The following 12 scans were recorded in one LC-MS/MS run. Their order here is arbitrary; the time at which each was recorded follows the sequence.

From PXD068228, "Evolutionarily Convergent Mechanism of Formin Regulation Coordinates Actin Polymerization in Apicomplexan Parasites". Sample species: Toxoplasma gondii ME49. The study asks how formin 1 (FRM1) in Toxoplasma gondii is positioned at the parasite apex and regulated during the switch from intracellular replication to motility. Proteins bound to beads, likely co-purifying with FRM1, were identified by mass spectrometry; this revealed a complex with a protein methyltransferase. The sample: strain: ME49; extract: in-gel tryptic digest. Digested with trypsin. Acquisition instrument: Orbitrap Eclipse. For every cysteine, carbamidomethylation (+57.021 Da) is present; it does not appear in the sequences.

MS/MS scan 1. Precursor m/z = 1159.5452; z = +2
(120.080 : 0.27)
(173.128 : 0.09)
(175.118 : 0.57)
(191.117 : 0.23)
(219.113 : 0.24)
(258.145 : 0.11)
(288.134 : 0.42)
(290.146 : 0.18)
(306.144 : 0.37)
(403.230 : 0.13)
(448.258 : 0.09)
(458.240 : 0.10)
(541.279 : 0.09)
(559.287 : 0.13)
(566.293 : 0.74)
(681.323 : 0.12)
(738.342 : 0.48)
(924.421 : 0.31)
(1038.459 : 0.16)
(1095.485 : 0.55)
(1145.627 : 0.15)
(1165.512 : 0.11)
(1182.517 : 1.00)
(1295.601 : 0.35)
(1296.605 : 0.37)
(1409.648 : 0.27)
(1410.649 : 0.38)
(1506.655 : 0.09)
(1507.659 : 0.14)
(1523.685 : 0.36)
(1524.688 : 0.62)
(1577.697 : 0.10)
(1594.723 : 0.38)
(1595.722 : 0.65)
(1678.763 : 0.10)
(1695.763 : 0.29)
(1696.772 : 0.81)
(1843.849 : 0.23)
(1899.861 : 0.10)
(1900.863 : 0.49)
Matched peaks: y1 = 175.118; y2 = 290.146; y3 = 403.230; y4 = 566.293; y5 = 681.323; y6 = 738.342; y7 = 924.421; y8 = 1038.459; y9 = 1095.485; y10 = 1182.517; y11 = 1295.601; y12 = 1409.648; y13 = 1523.685; y14 = 1594.723; y15 = 1695.763; y17 = 1899.861; b2 = 219.113; b3 = 306.144; y13-NH3 = 1506.655; y14-NH3 = 1577.697; b3-H2O = 288.134; b5-H2O = 458.240; a2 = 191.117; int(SLG) = 258.145; imm(F) = 120.080; y11 isotope = 1296.605; y12 isotope = 1410.649; y13-NH3 isotope = 1507.659; y13 isotope = 1524.688; y14 isotope = 1595.722
Candidate: AFSLGFTANNLSGNWGDYIDR, very high
RT: 104.5 min

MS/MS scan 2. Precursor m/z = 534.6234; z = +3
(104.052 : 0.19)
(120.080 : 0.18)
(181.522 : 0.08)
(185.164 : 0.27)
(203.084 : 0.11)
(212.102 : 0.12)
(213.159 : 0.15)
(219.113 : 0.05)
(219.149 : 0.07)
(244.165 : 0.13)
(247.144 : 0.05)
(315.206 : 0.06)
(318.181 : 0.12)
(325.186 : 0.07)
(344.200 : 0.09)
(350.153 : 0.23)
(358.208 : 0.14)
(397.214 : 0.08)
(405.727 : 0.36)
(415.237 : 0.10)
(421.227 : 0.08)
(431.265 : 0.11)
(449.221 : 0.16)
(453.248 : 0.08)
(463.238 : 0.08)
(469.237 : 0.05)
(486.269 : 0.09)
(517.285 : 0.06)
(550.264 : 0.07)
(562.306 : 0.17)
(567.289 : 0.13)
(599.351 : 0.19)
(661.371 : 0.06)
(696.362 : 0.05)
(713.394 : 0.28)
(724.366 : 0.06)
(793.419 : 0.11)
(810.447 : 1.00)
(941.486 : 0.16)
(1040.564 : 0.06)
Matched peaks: y2 = 244.165; y3 = 358.208; y4 = 486.269; y5 = 599.351; y6 = 713.394; y7 = 810.447; y7 2+ = 405.727; y8 = 941.486; y9 = 1040.564; b2 = 213.159; b3 = 344.200; b4 = 415.237; b5 = 562.306; b6 = 661.371; y4-NH3 = 469.237; y6-NH3 = 696.362; y7-NH3 = 793.419; y7-NH3 2+ = 397.214; a2 = 185.164; int(MA) = 203.084; int(PN) = 212.102; int(AF) = 219.113; int(FV-CO) = 219.149; int(FV) = 247.144; int(AFV) = 318.181; int(PNL) = 325.186; int(MAF) = 350.153; int(VMAF) = 449.221; int(PNLQ) = 453.248; int(PNLQN) = 567.289; imm(M) = 104.052; imm(F) = 120.080
Candidate: LVMAFVMPNLQNPK, very high
RT: 92.7 min

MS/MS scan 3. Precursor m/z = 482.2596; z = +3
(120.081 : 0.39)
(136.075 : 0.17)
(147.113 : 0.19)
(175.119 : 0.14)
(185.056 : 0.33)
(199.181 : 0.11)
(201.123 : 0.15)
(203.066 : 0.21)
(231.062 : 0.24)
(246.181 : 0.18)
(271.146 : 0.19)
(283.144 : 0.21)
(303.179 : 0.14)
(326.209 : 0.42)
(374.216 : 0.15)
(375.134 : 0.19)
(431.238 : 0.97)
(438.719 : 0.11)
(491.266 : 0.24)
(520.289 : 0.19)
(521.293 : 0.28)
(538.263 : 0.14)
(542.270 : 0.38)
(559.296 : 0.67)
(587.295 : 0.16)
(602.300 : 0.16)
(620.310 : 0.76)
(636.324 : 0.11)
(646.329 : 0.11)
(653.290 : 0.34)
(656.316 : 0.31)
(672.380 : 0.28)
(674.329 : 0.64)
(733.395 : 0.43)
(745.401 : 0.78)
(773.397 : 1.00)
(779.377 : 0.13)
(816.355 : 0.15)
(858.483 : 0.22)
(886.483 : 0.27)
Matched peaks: y1 = 175.119; y3 = 303.179; y4 = 374.216; y5 = 431.238; y6 = 559.296; y7 = 672.380; y9 = 858.483; b5 = 587.295; b6 = 674.329; b7 = 773.397; b8 = 886.483; y6-NH3 = 542.270; y13-NH3 2+ = 636.324; b6-H2O = 656.316; a6 = 646.329; a7 = 745.401; imm(F) = 120.081
Candidate: RPFGESVLQGAAGR, very high
RT: 42.6 min

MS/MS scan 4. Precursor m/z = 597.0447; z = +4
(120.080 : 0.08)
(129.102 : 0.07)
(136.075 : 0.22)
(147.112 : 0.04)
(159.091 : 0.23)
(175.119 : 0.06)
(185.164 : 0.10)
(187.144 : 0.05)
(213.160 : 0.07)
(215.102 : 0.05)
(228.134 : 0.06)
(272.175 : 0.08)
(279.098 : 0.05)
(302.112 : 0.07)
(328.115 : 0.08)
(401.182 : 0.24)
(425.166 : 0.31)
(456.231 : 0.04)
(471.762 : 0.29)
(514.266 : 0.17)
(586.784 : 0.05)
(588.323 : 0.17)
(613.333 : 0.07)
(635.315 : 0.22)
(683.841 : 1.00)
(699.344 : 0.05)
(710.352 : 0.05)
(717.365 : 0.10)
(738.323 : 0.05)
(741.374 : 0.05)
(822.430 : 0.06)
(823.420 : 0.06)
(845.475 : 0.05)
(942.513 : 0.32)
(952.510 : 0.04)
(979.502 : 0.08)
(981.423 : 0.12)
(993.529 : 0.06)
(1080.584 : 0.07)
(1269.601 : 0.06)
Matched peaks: y1 = 175.119; y4 = 588.323; y5 = 717.365; y6 = 845.475; y7 = 942.513; y7 2+ = 471.762; y9 2+ = 586.784; y10 = 1269.601; y10 2+ = 635.315; y11 2+ = 683.841; y11 3+ = 456.231; b2 = 215.102; b3 = 401.182; b4 = 514.266; b5 = 613.333; int(IV-CO) = 185.164; int(IV) = 213.160; int(VQ) = 228.134; int(YD) = 279.098; int(DW) = 302.112; int(PDD) = 328.115; int(DPPD) = 425.166; imm(Y) = 136.075; imm(W) = 159.091
Candidate: VDWIVQYDPPDDPKEYIHR, very high
RT: 78.5 min

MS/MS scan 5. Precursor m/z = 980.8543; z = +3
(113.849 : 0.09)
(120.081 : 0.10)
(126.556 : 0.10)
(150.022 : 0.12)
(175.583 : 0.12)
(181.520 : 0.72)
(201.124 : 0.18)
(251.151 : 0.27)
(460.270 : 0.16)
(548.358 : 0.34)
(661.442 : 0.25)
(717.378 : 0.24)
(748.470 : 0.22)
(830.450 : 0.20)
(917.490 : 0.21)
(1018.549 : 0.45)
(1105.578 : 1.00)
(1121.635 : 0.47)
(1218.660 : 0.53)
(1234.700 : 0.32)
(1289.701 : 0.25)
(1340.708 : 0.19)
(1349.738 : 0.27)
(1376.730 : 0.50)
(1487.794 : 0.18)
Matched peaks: y4 = 460.270; y6 = 717.378; y7 = 830.450; y8 = 917.490; y9 = 1018.549; y10 = 1105.578; y11 = 1218.660; y12 = 1289.701; y13 = 1376.730; b2 = 251.151; b5 = 548.358; b6 = 661.442; b7 = 748.470; b11 = 1121.635; b12 = 1234.700; b13 = 1349.738; int(LS) = 201.124
Candidate: LHLALLSSSQALDSQSALSTSLQELAEK, very high
RT: 104.1 min

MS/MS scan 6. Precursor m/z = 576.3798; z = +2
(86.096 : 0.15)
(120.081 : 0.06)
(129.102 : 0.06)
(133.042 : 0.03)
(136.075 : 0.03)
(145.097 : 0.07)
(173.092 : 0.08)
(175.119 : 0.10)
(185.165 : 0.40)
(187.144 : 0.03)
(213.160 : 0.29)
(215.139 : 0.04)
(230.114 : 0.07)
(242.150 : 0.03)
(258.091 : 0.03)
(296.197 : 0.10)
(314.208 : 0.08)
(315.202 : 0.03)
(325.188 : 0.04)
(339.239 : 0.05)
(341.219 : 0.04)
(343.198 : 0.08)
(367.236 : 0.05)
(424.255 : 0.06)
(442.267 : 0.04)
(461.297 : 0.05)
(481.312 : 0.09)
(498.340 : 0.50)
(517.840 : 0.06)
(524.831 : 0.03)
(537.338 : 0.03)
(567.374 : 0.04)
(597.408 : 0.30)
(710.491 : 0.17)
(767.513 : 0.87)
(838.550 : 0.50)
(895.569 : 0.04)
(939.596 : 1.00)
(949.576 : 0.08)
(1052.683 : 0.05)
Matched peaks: y1 = 175.119; y4 = 498.340; y5 = 597.408; y6 = 710.491; y7 = 767.513; y8 = 838.550; y9 = 939.596; y10 = 1052.683; b2 = 213.160; b3 = 314.208; b5 = 442.267; y4-NH3 = 481.312; y9-H2O 2+ = 461.297; y10-H2O 2+ = 517.840; b3-H2O = 296.197; b4-H2O = 367.236; b5-H2O = 424.255; b6-H2O = 537.338; a2 = 185.165; p-H2O 2+ = 567.374; int(TA-CO) = 145.097; int(TA) = 173.092; int(LT-CO) = 187.144; int(LT) = 215.139; int(TAG) = 230.114; int(AGL) = 242.150; int(AGLV) = 341.219; int(LTAG) = 343.198; imm(L/I) = 86.096
Candidate: VLTAGLVPLLR, very high
RT: 88.1 min

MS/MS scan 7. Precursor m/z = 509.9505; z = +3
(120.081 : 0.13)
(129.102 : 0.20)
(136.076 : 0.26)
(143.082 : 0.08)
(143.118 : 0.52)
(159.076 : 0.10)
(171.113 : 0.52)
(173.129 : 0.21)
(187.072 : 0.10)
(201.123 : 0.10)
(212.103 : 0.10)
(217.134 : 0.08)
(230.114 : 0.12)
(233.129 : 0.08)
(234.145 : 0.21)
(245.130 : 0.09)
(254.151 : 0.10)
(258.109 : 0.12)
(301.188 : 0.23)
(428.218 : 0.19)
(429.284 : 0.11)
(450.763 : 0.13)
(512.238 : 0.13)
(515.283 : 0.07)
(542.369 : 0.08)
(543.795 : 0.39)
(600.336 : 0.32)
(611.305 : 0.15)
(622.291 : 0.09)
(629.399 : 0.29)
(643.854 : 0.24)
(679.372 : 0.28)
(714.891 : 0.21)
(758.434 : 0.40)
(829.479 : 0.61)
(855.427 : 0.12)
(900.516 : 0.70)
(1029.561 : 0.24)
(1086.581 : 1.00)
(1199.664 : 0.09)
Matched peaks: y3 = 301.188; y4 = 429.284; y5 = 542.369; y6 = 629.399; y8 = 829.479; y9 = 900.516; y9 2+ = 450.763; y10 = 1029.561; y10 2+ = 515.283; y11 = 1086.581; y11 2+ = 543.795; y12 = 1199.664; y12 2+ = 600.336; y13 2+ = 643.854; y14 2+ = 679.372; y15 2+ = 714.891; b2 = 171.113; y1-H2O = 129.102; a2 = 143.118; int(AA) = 143.082; int(AS) = 159.076; int(SL-CO) = 173.129; int(GE) = 187.072; int(SL) = 201.123; int(AAS-H2O) = 212.103; int(AAS) = 230.114; int(GEA) = 258.109
Candidate: VAASLGEAAESLKGPK, very high
RT: 47.6 min

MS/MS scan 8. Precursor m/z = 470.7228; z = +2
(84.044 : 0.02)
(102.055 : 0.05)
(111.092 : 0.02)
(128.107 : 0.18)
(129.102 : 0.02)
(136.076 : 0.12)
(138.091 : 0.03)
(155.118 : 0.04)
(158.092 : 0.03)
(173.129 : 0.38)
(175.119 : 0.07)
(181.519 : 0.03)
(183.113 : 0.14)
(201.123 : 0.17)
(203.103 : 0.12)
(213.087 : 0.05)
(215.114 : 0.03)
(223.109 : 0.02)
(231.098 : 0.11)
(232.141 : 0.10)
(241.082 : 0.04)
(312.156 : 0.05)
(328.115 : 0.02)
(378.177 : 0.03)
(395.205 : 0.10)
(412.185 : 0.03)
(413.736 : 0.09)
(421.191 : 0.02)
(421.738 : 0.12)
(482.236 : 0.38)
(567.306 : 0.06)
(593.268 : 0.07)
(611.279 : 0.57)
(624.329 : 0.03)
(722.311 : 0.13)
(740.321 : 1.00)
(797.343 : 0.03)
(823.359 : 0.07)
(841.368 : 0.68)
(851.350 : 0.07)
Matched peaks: y1 = 175.119; y2 = 232.141; y3 = 395.205; y4 = 482.236; y5 = 611.279; y6 = 740.321; y7 = 841.368; y7 2+ = 421.191; b2 = 201.123; y1-NH3 = 158.092; y2-NH3 = 215.114; y3-NH3 = 378.177; y5-H2O = 593.268; y6-H2O = 722.311; y7-H2O = 823.359; y7-H2O 2+ = 412.185; b2-H2O = 183.113; b3-H2O = 312.156; a2 = 173.129; int(TE-CO) = 203.103; int(TE-H2O) = 213.087; int(TE) = 231.098; imm(E-H2O) = 84.044; imm(E) = 102.055; imm(Y) = 136.076
Candidate: VTEESYGR, very high
RT: 12.6 min

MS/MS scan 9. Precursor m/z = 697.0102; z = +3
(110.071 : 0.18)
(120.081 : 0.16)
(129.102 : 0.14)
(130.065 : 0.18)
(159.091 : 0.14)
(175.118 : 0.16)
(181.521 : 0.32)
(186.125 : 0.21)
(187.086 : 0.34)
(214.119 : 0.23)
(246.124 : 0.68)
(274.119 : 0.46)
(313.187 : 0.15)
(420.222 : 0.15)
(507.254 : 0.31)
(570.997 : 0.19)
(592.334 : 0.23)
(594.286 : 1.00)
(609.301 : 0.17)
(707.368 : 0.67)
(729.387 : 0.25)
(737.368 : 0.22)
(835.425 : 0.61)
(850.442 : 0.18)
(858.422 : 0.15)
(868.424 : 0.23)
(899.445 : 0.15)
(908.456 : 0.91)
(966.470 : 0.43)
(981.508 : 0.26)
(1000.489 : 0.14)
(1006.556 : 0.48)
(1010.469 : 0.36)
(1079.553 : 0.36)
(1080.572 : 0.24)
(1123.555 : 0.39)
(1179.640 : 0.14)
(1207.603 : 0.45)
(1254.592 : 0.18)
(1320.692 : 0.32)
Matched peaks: y1 = 175.118; y4 = 420.222; y5 = 507.254; y6 = 594.286; y7 = 707.368; y8 = 835.425; y9 = 966.470; y10 = 1079.553; y11 = 1207.603; y12 = 1320.692; y13 2+ = 729.387; y17 2+ = 908.456; b2 = 274.119; b9 = 1010.469; b10 = 1123.555; b11 = 1254.592; y17-H2O 2+ = 899.445; a2 = 246.124; imm(H) = 110.071; imm(W) = 159.091
Candidate: SWTDAAHLQIMQLSSSSAR, very high
RT: 80.3 min

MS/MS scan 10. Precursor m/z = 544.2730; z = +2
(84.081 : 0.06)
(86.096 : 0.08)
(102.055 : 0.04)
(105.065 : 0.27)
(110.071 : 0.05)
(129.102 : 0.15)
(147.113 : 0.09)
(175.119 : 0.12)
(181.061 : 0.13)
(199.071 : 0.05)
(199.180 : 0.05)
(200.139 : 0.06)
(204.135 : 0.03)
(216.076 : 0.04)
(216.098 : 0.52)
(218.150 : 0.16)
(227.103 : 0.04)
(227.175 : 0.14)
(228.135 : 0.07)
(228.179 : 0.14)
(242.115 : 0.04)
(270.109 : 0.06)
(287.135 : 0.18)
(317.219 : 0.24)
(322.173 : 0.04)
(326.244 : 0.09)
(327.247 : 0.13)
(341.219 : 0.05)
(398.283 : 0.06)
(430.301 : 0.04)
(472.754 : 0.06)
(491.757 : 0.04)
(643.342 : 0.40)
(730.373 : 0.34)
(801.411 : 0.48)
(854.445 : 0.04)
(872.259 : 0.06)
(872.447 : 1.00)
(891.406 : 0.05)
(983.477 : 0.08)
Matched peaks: y1 = 175.119; y5 = 643.342; y5 2+ = 322.173; y6 = 730.373; y7 = 801.411; y8 = 872.447; b2 = 216.098; b3 = 287.135; y9-NH3 = 983.477; b2-NH3 = 199.071; b3-NH3 = 270.109; int(PE) = 227.103; imm(L/I) = 86.096; imm(E) = 102.055
Candidate: SQAASPELER, very high
RT: 16.8 min

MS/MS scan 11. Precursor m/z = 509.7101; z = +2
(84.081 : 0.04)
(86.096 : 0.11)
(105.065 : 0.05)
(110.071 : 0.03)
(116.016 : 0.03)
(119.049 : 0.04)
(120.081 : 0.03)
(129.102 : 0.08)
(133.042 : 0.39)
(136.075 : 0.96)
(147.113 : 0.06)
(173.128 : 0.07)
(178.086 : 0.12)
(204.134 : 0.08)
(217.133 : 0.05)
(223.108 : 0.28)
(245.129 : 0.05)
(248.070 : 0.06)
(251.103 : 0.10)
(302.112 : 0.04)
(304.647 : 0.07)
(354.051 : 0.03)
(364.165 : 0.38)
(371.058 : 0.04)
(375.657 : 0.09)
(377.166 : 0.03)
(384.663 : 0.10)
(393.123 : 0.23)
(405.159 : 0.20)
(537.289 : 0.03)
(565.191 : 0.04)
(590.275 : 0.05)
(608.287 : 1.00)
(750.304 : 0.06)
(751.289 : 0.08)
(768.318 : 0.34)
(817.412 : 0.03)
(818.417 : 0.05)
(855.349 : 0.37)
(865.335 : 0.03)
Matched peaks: y1 = 147.113; y2 = 204.134; y3 = 364.165; y5 = 608.287; y5 2+ = 304.647; y6 = 768.318; y6 2+ = 384.663; y7 = 855.349; b2 = 251.103; y1-H2O = 129.102; y6-NH3 = 751.289; b3-H2O = 393.123; a2 = 223.108; int(PF-CO) = 217.133; int(PF) = 245.129; int(SC) = 248.070; int(CPF) = 405.159; int(CPFC) = 565.191; imm(K-NH3) = 84.081; imm(F) = 120.081; imm(C(cam)) = 133.042; imm(Y) = 136.075
Candidate: YSCPFCGK, very high
RT: 25.9 min

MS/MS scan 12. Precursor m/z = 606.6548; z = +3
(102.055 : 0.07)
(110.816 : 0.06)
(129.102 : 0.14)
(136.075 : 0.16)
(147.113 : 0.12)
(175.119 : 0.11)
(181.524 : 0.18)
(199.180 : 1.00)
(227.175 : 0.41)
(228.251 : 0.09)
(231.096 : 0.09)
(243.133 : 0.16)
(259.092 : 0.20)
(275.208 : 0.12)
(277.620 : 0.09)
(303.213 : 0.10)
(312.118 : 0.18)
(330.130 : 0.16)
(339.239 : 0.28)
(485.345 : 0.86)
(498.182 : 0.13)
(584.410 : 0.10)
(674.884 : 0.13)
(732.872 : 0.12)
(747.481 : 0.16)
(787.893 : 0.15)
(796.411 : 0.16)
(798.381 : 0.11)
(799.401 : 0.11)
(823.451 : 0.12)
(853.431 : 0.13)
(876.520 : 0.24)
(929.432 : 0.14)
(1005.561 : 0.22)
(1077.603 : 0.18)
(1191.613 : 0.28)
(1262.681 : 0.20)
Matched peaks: y1 = 147.113; y2 = 275.208; y4 = 485.345; y5 = 584.410; y6 = 747.481; y7 = 876.520; y8 = 1005.561; y10 = 1191.613; b2 = 227.175; y1-H2O = 129.102; y14-NH3 2+ = 787.893; a2 = 199.180; int(EE-CO) = 231.096; int(LE) = 243.133; int(EE) = 259.092; int(EEA-H2O) = 312.118; int(EEA) = 330.130; int(PLK) = 339.239; imm(E) = 102.055; imm(Y) = 136.075
Candidate: LLEEAADAEEYVPLKK, very high
RT: 70.8 min